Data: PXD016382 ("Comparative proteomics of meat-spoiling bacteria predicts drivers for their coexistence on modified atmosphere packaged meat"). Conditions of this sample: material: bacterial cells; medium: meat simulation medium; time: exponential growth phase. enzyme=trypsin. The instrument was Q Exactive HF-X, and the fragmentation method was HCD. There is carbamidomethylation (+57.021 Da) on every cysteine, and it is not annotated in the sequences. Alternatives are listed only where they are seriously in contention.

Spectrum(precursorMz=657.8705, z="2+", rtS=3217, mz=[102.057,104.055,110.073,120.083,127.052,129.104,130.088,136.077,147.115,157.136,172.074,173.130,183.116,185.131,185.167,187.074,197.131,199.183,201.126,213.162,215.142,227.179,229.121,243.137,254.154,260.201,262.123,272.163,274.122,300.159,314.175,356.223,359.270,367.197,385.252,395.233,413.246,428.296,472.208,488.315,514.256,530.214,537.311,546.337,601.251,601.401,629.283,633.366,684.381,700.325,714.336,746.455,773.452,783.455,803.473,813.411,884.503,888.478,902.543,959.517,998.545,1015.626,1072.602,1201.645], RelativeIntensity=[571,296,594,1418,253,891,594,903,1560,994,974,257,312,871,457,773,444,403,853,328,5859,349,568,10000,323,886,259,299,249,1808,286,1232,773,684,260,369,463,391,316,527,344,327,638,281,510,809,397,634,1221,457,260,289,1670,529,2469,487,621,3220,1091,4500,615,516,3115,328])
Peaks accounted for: {"b2": 243.137, "a2": 215.142, "y9": 959.517, "y8": 888.478, "y10": 1072.602, "int(IAD)": 300.159, "y7": 773.452, "y1": 147.115, "b3": 356.223, "int(IA-CO)": 157.136, "y1-H2O": 129.104, "y2": 260.201, "int(IA)": 185.131, "int(DL-CO)": 201.126, "y5": 601.401, "y3": 359.270, "int(AD)": 187.074, "y1-NH3": 130.088, "imm(E)": 102.057, "int(DL)": 229.121, "y4": 488.315, "int(VL-CO)": 185.167, "int(VL)": 213.162, "y11": 1201.645, "int(EIA)": 314.175, "b7": 714.336}
Rank 1: LEIADGDLEVLK, 99%
Modifications: none
Formula: C58H99N13O21
Intensity explained: 67%
From protein: 6-phospho-beta-glucosidase (RAK27_03110, A0AAW9K2G9)
Stretches of unproven order: G6-D7
Apparently also in the isolation window: GNFNTVFGIGYK (2+, m/z 658.84): b2 172.074, y5 537.311, y6 684.381, y7 783.455, y8 884.503, y9 998.545